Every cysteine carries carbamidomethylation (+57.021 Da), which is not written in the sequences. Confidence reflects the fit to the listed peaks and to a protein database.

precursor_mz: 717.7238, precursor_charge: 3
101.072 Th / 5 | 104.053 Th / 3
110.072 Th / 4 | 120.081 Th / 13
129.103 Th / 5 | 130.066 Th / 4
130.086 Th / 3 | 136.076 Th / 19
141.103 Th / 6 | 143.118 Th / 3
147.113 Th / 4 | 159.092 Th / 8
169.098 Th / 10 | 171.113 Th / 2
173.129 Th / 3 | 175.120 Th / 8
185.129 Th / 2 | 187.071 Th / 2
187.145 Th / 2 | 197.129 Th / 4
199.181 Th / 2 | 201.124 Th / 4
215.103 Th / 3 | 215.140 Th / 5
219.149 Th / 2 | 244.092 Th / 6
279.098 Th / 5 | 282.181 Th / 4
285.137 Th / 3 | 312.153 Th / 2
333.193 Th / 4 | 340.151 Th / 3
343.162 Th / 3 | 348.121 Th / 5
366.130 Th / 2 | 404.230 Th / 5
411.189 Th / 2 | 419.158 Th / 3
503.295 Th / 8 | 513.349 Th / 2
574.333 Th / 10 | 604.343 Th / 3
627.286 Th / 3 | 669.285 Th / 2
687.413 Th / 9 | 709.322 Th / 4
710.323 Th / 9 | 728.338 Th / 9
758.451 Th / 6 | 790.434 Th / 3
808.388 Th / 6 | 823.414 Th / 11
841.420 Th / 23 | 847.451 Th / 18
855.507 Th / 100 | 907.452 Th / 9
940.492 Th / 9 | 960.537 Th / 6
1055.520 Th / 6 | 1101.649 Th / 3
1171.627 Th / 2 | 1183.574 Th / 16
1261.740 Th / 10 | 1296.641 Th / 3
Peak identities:
ion	m/z
imm(Q)	101.072
imm(H)	110.072
imm(F)	120.081
int(PA-CO)	141.103
int(PA)	169.098
int(SL-CO)	173.129
y1	175.120
int(AL)	185.129
int(TL-CO)	187.145
int(TL-H2O)	197.129
int(SL)	201.124
int(VD)	215.103
int(TL)	215.140
int(DQ)	244.092
int(IPA)	282.181
b2	285.137
int(LND)	343.162
y4	503.295
y5	574.333
b5	627.286
y6	687.413
b6-H2O	710.323
b6	728.338
y7	758.451
b7-H2O	823.414
b7	841.420
y8	855.507
b8	940.492
b9	1055.520
b10	1183.574
What it could be:
1. HFLNDTLVDQIPALASLQR (confidence 0.99)
Matched intensity: 66%; Bond coverage: 13 of 18; Measured neutral mass: 2150.150 Da

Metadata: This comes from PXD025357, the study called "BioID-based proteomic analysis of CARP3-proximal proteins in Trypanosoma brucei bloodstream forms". Sample: Trypanosoma brucei. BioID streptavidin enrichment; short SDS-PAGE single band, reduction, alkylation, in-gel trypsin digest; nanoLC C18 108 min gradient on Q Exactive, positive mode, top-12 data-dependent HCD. The sample: material: cells; time: bloodstream form. Proteins were proteolysed with trypsin. Acquired on Q Exactive. Note that fragments of known charge are reported as if singly charged.